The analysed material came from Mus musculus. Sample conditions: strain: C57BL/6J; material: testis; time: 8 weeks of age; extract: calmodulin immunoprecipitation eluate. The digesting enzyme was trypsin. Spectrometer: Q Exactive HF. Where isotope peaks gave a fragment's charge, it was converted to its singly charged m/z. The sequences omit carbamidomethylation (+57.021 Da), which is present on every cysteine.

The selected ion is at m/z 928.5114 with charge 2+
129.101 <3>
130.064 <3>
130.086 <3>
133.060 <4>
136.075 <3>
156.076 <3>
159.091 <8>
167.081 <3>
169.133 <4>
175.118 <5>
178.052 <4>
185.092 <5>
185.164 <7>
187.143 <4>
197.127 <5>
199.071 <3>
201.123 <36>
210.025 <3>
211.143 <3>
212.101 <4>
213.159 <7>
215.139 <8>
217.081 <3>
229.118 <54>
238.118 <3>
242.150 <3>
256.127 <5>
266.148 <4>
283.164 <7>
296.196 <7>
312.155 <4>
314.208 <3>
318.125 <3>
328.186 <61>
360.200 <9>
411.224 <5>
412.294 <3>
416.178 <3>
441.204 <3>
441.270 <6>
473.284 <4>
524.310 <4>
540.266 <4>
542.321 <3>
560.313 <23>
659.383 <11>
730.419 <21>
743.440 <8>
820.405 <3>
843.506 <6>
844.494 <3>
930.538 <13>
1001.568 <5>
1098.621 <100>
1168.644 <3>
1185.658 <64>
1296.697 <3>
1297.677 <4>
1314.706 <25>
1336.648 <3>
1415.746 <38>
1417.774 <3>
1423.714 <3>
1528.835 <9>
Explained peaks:
y1 +R	175.118
y3 +GQ	360.200
y4 +L	473.284
y5 +S	560.313
y6 +V	659.383
y7 +A	730.419
y8 +L	843.506
y9 +S	930.538
y10 +A	1001.568
y11 +P	1098.621
y12 +S	1185.658
y13 +Q[Deamidated]	1314.706
y14 +T	1415.746
y15 +L	1528.835
b2 +DI	229.118
b3 +V	328.186
b4 +L	441.270
b5 +T	542.321
b13	1296.697
y12-NH3	1168.644
y13-NH3	1297.677
b5-H2O	524.310
a2	201.123
internal-SP-H2O	167.081
internal-SP	185.092
internal-IV-CO	185.164
internal-LT-CO	187.143
internal-LT-H2O	197.127
internal-Q[Deamidated]S-H2O	199.071
internal-IV	213.159
internal-LT	215.139
internal-Q[Deamidated]S	217.081
internal-SPA-H2O	238.118
internal-SPA	256.127
internal-VLT-H2O	296.196
internal-VLT	314.208
Peptide call: DIVLTQ[Deamidated]SPASLAVSLGQR - confident
Modified residues: deamidation on Q6
Elemental formula: C80H138N22O28
Calculated mass: 1855.0051 Da
Explained intensity: 84%
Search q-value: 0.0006
Measured neutral mass: 1855.008 Da
Stretches of unproven order: D1-I2, G16-Q17